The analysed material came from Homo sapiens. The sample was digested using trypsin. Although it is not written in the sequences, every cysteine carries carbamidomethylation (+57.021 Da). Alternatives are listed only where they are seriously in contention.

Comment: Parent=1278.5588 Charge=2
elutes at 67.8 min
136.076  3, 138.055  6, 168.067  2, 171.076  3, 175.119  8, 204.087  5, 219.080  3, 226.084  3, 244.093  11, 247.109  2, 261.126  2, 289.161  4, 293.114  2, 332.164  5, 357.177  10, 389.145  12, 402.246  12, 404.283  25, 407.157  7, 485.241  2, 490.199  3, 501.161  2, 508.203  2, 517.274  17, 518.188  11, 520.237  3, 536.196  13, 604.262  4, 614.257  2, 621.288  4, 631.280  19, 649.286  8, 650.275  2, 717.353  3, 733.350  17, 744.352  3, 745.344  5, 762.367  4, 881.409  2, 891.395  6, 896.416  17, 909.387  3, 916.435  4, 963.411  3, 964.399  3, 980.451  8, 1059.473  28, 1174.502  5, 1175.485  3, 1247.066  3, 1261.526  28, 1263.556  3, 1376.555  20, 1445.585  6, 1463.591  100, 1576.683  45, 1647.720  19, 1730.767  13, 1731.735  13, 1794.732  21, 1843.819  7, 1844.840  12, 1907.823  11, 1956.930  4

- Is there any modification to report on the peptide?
  Yes, the peptide is modified: oxidation on M7.

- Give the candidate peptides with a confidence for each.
  EYNELLM(ox)AISDSDYYTDDINR
Posterior probability: 99%

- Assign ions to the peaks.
  Imm-Y = 136.08, y1 = 175.12, M(ox)A internal = 219.08, NE-H2O internal = 226.08, NE internal = 244.09, LM(ox) internal = 261.13, y2 = 289.16, b2 = 293.11, LM(ox)A internal = 332.16, NEL internal = 357.18, b3-H2O = 389.15, y3 = 402.25, b3 = 407.16, a4 = 508.20, y4 = 517.27, b4-H2O = 518.19, YNEL internal = 520.24, b4 = 536.20, a5 = 621.29, y10^2 = 631.28, b5 = 649.29, y6 = 733.35, b6-H2O = 744.35, b6-NH3 = 745.34, b6 = 762.37, a7 = 881.41, b7-H2O = 891.40, y7 = 896.42, b7 = 909.39, b8-NH3 = 963.41, b8 = 980.45, y8 = 1059.47, y9 = 1174.50, y10 = 1261.53, y11 = 1376.56, y12-H2O = 1445.59, y12 = 1463.59, y13 = 1576.68, y14 = 1647.72, y15 = 1794.73, y16 = 1907.82, y17-CH4SO = 1956.93

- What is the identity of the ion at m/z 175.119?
  Peak m/z 175.119 -> y1: the last residue (R), charge 1+.

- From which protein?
  Exostosin-2 (EXT2, Q93063), residues 129 to 149.